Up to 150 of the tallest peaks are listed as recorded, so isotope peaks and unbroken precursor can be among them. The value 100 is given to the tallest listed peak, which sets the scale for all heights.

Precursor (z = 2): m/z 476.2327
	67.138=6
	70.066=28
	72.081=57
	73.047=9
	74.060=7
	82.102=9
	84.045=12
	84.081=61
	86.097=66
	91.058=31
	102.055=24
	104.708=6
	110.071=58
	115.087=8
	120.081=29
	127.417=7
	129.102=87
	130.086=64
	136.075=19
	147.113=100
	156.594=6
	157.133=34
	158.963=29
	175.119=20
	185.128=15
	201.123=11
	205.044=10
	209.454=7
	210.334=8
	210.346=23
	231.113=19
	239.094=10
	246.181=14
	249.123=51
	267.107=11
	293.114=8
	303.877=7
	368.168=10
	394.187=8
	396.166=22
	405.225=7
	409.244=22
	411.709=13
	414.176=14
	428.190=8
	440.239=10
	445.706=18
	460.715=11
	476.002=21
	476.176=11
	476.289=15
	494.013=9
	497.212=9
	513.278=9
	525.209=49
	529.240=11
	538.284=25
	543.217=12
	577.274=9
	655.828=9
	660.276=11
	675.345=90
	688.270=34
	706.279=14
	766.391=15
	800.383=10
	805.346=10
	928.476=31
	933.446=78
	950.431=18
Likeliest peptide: EFHEYVK
P(correct): 0.99
Chemical formula: C45H62N10O13
Theoretical neutral mass: 950.4498 Da
Precursor mass error: +1.1 ppm
Cleavages seen: 6 of 6
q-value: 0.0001
From protein: Putative FeS assembly ATPase SufC (sufC, A0A060HL39)
Fragment ions:
147.113  y1
675.345  y5
129.102  y1-H2O
130.086  y1-NH3
84.081  imm. K-NH3
110.071  imm. H
72.081  imm. V
249.123  a2
525.209  b4-H2O
688.270  b5-H2O
120.081  imm. F
538.284  y4
102.055  a1
396.166  b3-H2O
409.244  y3
136.075  imm. Y
414.176  b3
246.181  y2
706.279  b5
411.709  y6²⁺
84.045  imm. E-H2O
543.217  b4
529.240  int(HEYV)
267.107  int(HE)
805.346  b6
293.114  int(EY)

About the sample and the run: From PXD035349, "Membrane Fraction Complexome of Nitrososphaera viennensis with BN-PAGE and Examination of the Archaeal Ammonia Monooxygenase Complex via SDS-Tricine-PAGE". The specimen is from Nitrososphaera viennensis EN76. Experimental condition: strain: EN76; material: membrane fraction; medium: freshwater medium with ammonium chloride and pyruvate; setting: continuous bioreactor culture; extract: n-dodecyl-beta-D-maltoside solubilised membrane proteins, gel bands. For digestion, trypsin was used. MS used: Q Exactive HF. Fragment m/z values are singly charged equivalents where a charge could be assigned, and as recorded otherwise.